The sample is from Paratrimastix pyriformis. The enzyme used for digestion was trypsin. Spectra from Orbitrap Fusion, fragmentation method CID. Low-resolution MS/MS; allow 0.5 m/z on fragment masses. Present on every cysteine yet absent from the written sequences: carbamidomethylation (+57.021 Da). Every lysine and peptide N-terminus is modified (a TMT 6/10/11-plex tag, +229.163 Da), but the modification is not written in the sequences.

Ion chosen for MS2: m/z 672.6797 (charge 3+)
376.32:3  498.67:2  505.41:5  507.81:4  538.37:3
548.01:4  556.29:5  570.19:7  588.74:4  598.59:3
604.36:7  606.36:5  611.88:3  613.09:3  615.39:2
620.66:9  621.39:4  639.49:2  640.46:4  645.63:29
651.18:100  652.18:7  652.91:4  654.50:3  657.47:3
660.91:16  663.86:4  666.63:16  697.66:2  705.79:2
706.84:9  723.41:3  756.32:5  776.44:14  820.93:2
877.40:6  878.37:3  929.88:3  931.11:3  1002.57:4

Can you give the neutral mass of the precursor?
2015.017 Da, obtained as 3 × (m/z − 1.00728).

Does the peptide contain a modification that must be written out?
Yes, the peptide has oxidation on M2.

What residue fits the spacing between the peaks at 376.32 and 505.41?
The spacing of 129.09 matches glutamate (E), whose residue mass is 129.04.

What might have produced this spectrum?
SM(+15.99)AAPAGGNHTGDVEK (0.99)

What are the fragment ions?
precursor-H2O^3+ 666.63
y5 776.44
b11^2+ 620.66
b13^2+ 706.84
y3 604.36
y6 877.40
y2 505.41
b4 606.36
b9 1002.57
y1 376.32
y11^2+ 657.47
y6 13C 878.37
b15^2+ 820.93

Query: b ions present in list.
b4, b9, b11, b13 and b15.

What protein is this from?
Uncharacterized protein (PAPYR_8117, A0ABQ8UGT9), residues 316 to 331.